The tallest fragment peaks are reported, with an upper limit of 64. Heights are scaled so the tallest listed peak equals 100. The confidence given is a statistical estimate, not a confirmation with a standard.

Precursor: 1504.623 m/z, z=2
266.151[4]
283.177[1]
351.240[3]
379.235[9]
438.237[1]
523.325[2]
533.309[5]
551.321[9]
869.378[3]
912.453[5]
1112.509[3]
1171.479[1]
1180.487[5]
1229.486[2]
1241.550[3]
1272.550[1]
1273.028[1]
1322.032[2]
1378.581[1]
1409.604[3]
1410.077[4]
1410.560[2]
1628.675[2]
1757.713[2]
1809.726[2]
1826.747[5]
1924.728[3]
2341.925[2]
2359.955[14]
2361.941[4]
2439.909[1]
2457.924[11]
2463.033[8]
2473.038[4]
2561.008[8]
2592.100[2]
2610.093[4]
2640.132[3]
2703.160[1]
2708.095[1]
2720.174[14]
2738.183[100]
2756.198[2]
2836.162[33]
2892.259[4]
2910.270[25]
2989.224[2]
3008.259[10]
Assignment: TAPPALPTGYDS(ph)EEEEESRPMSYDEK
How sure: 90%
Runners-up: nothing close
Mods: phosphorylation on S12
Explained intensity: 70%
Bond coverage: 9 of 25
Source protein: Bromodomain-containing protein 2 (BRD2, P25440)
Location: 622-647
Protein's organism: Homo sapiens
Ion assignments:
- 869.38: y7
- 1112.51: y9
- 1241.55: y10
- 1628.68: y13
- 1757.71: y14
- 1924.73: y15
- 2457.92: y20
- 1229.49: y20^2
- 2836.16: y24
- 438.24: b5
- 551.32: b6
- 1826.75: y15-98
- 2359.96: y20-98
- 2439.91: y20-18
- 1180.49: y20-98^2
- 2473.04: y21-98
- 1272.55: y22-98^2
- 2738.18: y24-98
- 1410.08: y24-17^2
- 533.31: b6-18
- 523.33: a6
- 3008.26: precursor
- 266.15: APP internal
- 379.24: PPAL internal

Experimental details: organism=Homo sapiens. Peptides were produced with trypsin as the protease. Acquired on Q Exactive HF-X. Where isotope peaks gave a fragment's charge, it was converted to its singly charged m/z.